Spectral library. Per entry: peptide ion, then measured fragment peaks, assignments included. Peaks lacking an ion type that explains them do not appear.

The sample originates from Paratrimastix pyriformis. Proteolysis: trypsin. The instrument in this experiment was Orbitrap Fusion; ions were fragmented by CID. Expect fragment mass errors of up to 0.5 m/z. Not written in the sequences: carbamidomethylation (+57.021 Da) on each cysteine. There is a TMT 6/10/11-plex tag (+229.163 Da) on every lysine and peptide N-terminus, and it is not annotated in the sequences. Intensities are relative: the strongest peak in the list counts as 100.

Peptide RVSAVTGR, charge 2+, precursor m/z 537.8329
#1 175.21 = 2 = y1
#2 386.28 = 6 = b1
#3 529.24 = 100 = p-H2O++
#4 590.28 = 3 = y6
#5 689.26 = 10 = y7
#6 690.45 = 1 = y7 isotope
#7 725.33 = 2 = b5-NH3
#8 900.40 = 4 = b7
#9 901.42 = 2 = b7 isotope
Match confidence: 99%

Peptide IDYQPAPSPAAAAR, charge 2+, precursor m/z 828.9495
#1 315.28 = 5 = a1
#2 343.32 = 9 = b1
#3 458.34 = 55 = b2
#4 556.27 = 5 = y6
#5 593.31 = 5 = a3
#6 621.26 = 18 = b3
#7 721.42 = 15 = a4
#8 740.34 = 18 = y8
#9 749.44 = 79 = b4
#10 811.46 = 6 = y9
#11 820.13 = 28 = p-H2O++
#12 846.37 = 4 = b5
#13 889.49 = 3 = a6
#14 908.60 = 100 = y10
#15 917.49 = 26 = b6
#16 1018.51 = 2 = y11-H2O
#17 1019.59 = 9 = y11-NH3
#18 1036.50 = 12 = y11
#19 1037.44 = 2 = y11 isotope
#20 1083.54 = 2 = b8-H2O
#21 1101.67 = 7 = b8
#22 1199.64 = 54 = y12
#23 1200.75 = 9 = y12 isotope
#24 1269.68 = 2 = b10
#25 1314.74 = 21 = y13
#26 1315.84 = 2 = y13 isotope
#27 1340.86 = 2 = b11
#28 1411.68 = 2 = b12
#29 1482.74 = 5 = b13
Match confidence: 99%

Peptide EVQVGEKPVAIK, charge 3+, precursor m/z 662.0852
#1 331.30 = 7 = a1
#2 359.26 = 17 = b1
#3 376.35 = 18 = y1
#4 458.27 = 10 = b2
#5 489.40 = 15 = y2
#6 557.56 = 54 = y6++
#7 560.36 = 19 = y3
#8 561.42 = 2 = y3 isotope
#9 586.43 = 22 = b3
#10 614.95 = 100 = b7++
#11 621.96 = 5 = y7++
#12 650.47 = 29 = y8++
#13 656.16 = 5 = p-H2O+++
#14 685.59 = 15 = b4
#15 700.03 = 16 = y9++
#16 713.03 = 23 = b9++
#17 742.38 = 5 = b5
#18 748.56 = 26 = b10++
#19 755.12 = 6 = y10-H2O++
#20 756.48 = 68 = y5
#21 764.08 = 19 = y10++
#22 805.12 = 20 = b11++
#23 813.67 = 37 = y11++
#24 871.64 = 29 = b6
#25 1228.84 = 2 = b7
#26 1299.91 = 2 = y8
Match confidence: 99%

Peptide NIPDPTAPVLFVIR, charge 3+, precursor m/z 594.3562
#1 387.32 = 5 = y3
#2 422.50 = 74 = y7++
#3 434.39 = 9 = b6++
#4 457.58 = 16 = y8++ or b2
#5 460.89 = 100 = b7-H2O++
#6 469.87 = 9 = b7++
#7 518.36 = 3 = b8++
#8 534.34 = 14 = y4
#9 535.34 = 4 = y4 isotope
#10 548.04 = 10 = y10-H2O++
#11 558.84 = 4 = b9-H2O++
#12 567.95 = 7 = b9++
#13 588.45 = 58 = p-H2O+++
#14 615.42 = 3 = b10-H2O++
#15 624.51 = 9 = b10++
#16 647.37 = 9 = y5
#17 648.33 = 3 = y5 isotope
#18 662.93 = 2 = y12++
#19 669.30 = 18 = b4
#20 670.32 = 7 = b4 isotope
#21 697.86 = 4 = b11++
#22 747.58 = 8 = b12++
#23 804.04 = 2 = b13++
#24 843.47 = 53 = y7
#25 844.53 = 32 = y7 isotope
#26 867.39 = 5 = b6
#27 868.42 = 3 = b6 isotope
#28 914.60 = 4 = y8
#29 915.76 = 2 = y8 isotope
#30 920.41 = 2 = b7-H2O
#31 921.52 = 2 = b7-H2O isotope
#32 938.57 = 22 = b7
#33 939.55 = 9 = b7 isotope
Match confidence: 99%